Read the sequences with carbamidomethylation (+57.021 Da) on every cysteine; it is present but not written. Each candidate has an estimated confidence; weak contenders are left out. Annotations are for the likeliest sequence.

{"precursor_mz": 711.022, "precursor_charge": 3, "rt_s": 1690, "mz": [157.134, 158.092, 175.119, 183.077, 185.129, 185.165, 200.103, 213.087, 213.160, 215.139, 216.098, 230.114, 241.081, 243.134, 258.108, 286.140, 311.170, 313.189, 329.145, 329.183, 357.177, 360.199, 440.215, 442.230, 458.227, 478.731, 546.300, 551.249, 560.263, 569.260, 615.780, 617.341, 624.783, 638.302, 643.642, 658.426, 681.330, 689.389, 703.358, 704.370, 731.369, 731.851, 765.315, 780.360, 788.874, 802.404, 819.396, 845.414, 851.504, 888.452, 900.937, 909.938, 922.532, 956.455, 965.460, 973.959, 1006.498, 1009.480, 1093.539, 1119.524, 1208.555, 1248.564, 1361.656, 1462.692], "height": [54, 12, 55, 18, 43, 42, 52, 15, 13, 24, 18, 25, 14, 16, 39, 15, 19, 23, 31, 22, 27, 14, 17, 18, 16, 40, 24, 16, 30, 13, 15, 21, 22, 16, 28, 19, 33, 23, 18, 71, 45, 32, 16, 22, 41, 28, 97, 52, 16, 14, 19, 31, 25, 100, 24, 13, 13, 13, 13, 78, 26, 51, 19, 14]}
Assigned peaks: 175.119 is y1 +R; 360.199 is y3 +NA; 546.300 is y5 +SV; 617.341 is y6 +A; 704.370 is y7 +S; 819.396 is y8 +D; 956.455 is y9 +H; 478.731 is y9^2; 1119.524 is y10 +Y; 560.263 is y10^2; 1248.564 is y11 +E; 624.783 is y11^2; 1361.656 is y12 +L; 681.330 is y12^2; 1462.692 is y13 +T; 731.851 is y13^2; 788.874 is y14^2 +N; 845.414 is y15^2 +L; 909.938 is y16^2 +E; 973.959 is y17^2 +Q; 1009.480 is y18^2 +A; 185.129 is b2 +IA; 313.189 is b3 +Q; 442.230 is b4 +E; 158.092 is y1-NH3; 615.780 is y11-H2O^2; 780.360 is y14-NH3^2; 900.937 is y16-H2O^2; 965.460 is y17-NH3^2; 157.134 is a2; 200.103 is internal-AQ; 215.139 is internal-TL; 216.098 is internal-NT; 230.114 is internal-QE-CO; 243.134 is internal-EL; 258.108 is internal-QE; 311.170 is internal-LNT-H2O; 329.145 is internal-AQE; 329.183 is internal-LNT; 357.177 is internal-ELN; 458.227 is internal-ELNT
Suggested sequence: IAQELNTLEYHDSASVNAR
Confidence in the match: 0.99
Modifications: none | Calculated monoisotopic mass: 2130.0342 Da | Intensity explained: 75% | Measured neutral mass: 2130.044 Da | Cleavage: one end was not made by the enzyme

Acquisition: The digest was prepared with trypsin. MS used: Q Exactive HF.